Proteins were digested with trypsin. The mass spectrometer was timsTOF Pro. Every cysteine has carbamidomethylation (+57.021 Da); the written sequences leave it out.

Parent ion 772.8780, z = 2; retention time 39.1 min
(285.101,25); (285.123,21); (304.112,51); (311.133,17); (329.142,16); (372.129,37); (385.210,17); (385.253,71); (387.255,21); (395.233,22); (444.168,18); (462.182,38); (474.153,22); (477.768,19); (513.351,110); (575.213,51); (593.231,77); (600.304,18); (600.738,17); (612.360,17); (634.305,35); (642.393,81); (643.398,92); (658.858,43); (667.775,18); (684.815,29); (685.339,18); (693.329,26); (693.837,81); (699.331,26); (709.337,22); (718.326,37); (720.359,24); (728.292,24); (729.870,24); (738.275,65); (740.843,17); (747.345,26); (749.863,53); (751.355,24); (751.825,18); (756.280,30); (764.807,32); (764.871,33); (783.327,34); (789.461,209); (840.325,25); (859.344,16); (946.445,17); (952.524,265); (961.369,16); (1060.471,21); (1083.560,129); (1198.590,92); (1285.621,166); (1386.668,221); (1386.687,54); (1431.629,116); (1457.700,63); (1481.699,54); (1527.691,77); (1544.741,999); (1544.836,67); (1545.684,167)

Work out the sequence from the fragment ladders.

From precursor m/z 772.8780 and charge 2+, the neutral mass comes to 1543.741 Da.

Series: y; read from: C-terminus; start: water plus a proton (19.018):
y(n) 385.253: +366.235 = a gap of unknown composition
y(n) 513.351: +128.098 = K
y(n) 642.393: +129.042 = E
y(n) 789.461: +147.068 = F
y(n) 952.524: +163.063 = Y
y(n) 1083.560: +131.036 = M
y(n) 1198.590: +115.030 = D
y(n) 1285.621: +87.031 = S
y(n) 1386.668: +101.047 = T
y(n) 1457.700: +71.032 = A
Step from the last y ion to MH+: 87.05 = S

b series, reading in from the N-terminus, initial value a proton (1.007):
b(n) 462.182: +461.175 = a gap of unknown composition
b(n) 593.231: +131.049 = M
b(n) 756.280: +163.049 = Y

The steps fix SATSDMYFEK[366.235 Da], where a mass stands for residues that they leave open.

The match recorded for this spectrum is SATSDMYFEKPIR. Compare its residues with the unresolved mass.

PIR weighs 366.238, for the gap of 366.235.
Peptide mass: 1543.734 Da (calculated).

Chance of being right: 99%
Identified fragments: 304.112 (int TSD) | 329.142 (b4-H2O) | 385.253 (y3) | 395.233 (y6²⁺) | 444.168 (b5-H2O) | 462.182 (b5) | 513.351 (y4) | 575.213 (b6-H2O) | 593.231 (b6) | 634.305 (y10-H2O²⁺) | 642.393 (y5) | 693.837 (y11²⁺) | 720.359 (y12-H2O²⁺) | 728.292 (a7) | 738.275 (b7-H2O) | 756.280 (b7) | 789.461 (y6) | 952.524 (y7) | 1083.560 (y8) | 1198.590 (y9) | 1285.621 (y10) | 1386.668 (y11) | 1457.700 (y12) | 1544.741 (parent)